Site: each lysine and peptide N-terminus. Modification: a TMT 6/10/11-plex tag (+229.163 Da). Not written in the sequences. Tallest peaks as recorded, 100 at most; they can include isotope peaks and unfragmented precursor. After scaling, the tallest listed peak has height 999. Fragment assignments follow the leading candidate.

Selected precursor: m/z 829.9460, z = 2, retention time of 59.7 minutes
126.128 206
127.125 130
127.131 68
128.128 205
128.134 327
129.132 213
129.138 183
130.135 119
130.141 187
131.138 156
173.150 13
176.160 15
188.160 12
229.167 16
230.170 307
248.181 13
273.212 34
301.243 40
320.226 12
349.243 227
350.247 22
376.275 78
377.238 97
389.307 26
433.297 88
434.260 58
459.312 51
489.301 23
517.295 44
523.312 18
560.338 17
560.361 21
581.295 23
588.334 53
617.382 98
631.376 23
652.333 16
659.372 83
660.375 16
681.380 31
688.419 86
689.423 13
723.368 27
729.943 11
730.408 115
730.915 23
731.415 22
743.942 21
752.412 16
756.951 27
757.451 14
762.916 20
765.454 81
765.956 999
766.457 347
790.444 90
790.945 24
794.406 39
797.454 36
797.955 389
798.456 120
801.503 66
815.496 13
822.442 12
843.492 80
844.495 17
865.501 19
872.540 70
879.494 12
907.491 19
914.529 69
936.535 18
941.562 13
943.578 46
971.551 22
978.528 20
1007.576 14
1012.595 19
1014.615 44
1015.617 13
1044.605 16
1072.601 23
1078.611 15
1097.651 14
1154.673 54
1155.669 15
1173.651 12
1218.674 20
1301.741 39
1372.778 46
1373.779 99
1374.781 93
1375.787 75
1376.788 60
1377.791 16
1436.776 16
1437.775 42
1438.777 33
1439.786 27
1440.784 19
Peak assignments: 126.13 reporter ion, 127.13 reporter ion, 127.13 reporter ion, 128.13 reporter ion, 128.13 reporter ion, 129.13 reporter ion, 129.14 reporter ion, 130.14 reporter ion, 130.14 reporter ion, 131.14 reporter ion, 230.17 tag ion, 349.24 a1, 350.25 a1 13C, 376.28 y1, 377.24 b1, 434.26 b2, 459.31 y2-CH4SO, 517.30 b3-CH4SO, 523.31 y2, 560.36 y3-CH4SO, 581.30 b3, 588.33 b4-CH4SO, 617.38 y4-CH4SO, 652.33 b4, 659.37 b5-CH4SO, 660.38 b5-CH4SO 13C, 681.38 y4, 688.42 y5-CH4SO, 689.42 y5-CH4SO 13C, 723.37 b5, 730.41 b6-CH4SO, 731.42 b6-CH4SO 13C, 752.41 y5, 794.41 b6, 797.96 parent-CH4SO(2+), 798.46 parent-CH4SO(2+) 13C, 801.50 y6-CH4SO, 843.49 b7-CH4SO, 844.50 b7-CH4SO 13C, 865.50 y6, 872.54 y7-CH4SO, 879.49 a7, 907.49 b7, 914.53 b8-CH4SO, 936.54 y7, 943.58 y8-CH4SO, 971.55 b9-CH4SO, 978.53 b8, 1007.58 y8, 1014.62 y9-CH4SO, 1015.62 y9-CH4SO 13C, 1072.60 b10-CH4SO, 1078.61 y9, 1218.67 y11-CH4SO
Best hit: FGM(ox)AAALAGTM(ox)K (0.99)
Mods: oxidation on M3 and oxidation on M11
Molecular formula: C67[13C]8H125N15[15N]2O20S2
Monoisotopic mass: 1657.8937 Da
Precursor mass error: -9.8 ppm
Bonds covered: 10 of 11
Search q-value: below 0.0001
Measured neutral mass: 1657.877 Da
Order taken from the database: G9-T10

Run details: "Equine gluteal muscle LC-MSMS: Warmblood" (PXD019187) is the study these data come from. Species sampled: Equus caballus. The protease here was trypsin. Acquisition instrument: Q Exactive HF.